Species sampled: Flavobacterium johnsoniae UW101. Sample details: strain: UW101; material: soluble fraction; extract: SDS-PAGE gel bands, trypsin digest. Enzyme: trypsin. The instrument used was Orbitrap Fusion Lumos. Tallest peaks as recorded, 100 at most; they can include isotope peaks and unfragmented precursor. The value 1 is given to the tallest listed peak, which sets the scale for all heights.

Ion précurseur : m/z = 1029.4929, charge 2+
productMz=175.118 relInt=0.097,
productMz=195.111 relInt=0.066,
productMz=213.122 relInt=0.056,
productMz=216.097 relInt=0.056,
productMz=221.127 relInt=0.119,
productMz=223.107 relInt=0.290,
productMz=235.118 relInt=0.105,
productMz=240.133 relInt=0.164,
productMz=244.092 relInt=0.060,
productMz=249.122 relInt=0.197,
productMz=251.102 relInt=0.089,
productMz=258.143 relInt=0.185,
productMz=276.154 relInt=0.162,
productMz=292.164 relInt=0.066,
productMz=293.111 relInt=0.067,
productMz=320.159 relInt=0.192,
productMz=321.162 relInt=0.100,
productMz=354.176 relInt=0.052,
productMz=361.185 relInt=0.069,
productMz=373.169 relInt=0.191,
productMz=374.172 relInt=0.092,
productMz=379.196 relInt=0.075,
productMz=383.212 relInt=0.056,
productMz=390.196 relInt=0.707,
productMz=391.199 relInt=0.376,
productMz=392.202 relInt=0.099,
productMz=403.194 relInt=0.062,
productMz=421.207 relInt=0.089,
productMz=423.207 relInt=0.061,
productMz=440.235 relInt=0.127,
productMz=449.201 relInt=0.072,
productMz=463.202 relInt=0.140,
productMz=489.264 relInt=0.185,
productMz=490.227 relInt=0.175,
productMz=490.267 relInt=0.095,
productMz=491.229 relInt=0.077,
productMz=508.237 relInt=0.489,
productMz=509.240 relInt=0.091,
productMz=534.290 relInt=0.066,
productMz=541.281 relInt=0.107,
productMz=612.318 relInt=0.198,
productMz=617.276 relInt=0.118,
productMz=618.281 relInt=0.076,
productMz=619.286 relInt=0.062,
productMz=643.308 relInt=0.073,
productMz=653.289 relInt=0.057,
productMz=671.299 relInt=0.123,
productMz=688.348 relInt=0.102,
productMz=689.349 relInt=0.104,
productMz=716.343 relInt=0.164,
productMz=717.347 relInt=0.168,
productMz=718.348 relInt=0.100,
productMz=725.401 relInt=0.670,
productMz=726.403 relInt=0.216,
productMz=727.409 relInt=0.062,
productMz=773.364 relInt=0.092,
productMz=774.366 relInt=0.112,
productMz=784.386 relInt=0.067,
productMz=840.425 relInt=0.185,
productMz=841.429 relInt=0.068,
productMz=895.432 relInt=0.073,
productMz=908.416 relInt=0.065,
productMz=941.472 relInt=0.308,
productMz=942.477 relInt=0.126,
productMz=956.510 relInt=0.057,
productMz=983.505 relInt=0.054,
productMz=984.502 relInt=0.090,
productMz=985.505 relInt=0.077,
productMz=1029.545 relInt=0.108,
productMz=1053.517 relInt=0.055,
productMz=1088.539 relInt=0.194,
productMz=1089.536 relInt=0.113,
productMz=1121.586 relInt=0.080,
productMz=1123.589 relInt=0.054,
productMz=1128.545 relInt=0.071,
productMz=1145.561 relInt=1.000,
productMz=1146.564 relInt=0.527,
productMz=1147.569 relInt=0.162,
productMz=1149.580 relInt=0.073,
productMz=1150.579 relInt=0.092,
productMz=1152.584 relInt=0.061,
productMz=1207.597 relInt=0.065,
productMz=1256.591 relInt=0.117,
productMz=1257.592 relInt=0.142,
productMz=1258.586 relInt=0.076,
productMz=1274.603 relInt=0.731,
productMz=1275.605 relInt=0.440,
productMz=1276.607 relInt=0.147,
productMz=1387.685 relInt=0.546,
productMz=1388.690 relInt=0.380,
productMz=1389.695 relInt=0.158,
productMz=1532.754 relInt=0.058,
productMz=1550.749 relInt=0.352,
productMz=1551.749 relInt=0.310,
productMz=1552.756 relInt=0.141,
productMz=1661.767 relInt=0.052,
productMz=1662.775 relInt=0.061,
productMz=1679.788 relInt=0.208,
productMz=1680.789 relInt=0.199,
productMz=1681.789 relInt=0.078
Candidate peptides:
1. SYKEYLEGFTDIATGHAR (0.99)
Chemical formula: C92H136N24O30; Error: -6.9 ppm; Explained intensity: 70%; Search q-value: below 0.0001
Matched peaks: 175.118 is y1 +R | 383.212 is y3 +HA | 440.235 is y4 +G | 541.281 is y5 +T | 612.318 is y6 +A | 725.401 is y7 +I | 840.425 is y8 +D | 941.472 is y9 +T | 1088.539 is y10 +F | 1145.561 is y11 +G | 1274.603 is y12 +E | 1387.685 is y13 +L | 1550.749 is y14 +Y | 1679.788 is y15 +E | 251.102 is b2 +SY | 379.196 is b3 +K | 508.237 is b4 +E | 671.299 is b5 +Y | 784.386 is b6 +L | 423.207 is y4-NH3 | 1128.545 is y11-NH3 | 1256.591 is y12-H2O | 1661.767 is y15-H2O | 1662.775 is y15-NH3 | 895.432 is y16-H2O 2+ | 361.185 is b3-H2O | 490.227 is b4-H2O | 653.289 is b5-H2O | 223.107 is a2 | 643.308 is a5 | 221.127 is int FT-CO | 240.133 is int KE-H2O | 249.122 is int FT | 258.143 is int KE | 292.164 is int YK | 293.111 is int EY | 403.194 is int YKE-H2O | 421.207 is int YKE | 534.290 is int KEYL | 491.229 is b4-H2O isotope | 509.240 is b4 isotope | 726.403 is y7 isotope | 727.409 is y7 2nd isotope | 841.429 is y8 isotope | 942.477 is y9 isotope | 1089.536 is y10 isotope | 1146.564 is y11 isotope | 1147.569 is y11 2nd isotope | 1257.592 is y12-H2O isotope | 1258.586 is y12-H2O 2nd isotope | 1275.605 is y12 isotope | 1276.607 is y12 2nd isotope | 1388.690 is y13 isotope | 1389.695 is y13 2nd isotope | 1551.749 is y14 isotope | 1552.756 is y14 2nd isotope | 1680.789 is y15 isotope | 1681.789 is y15 2nd isotope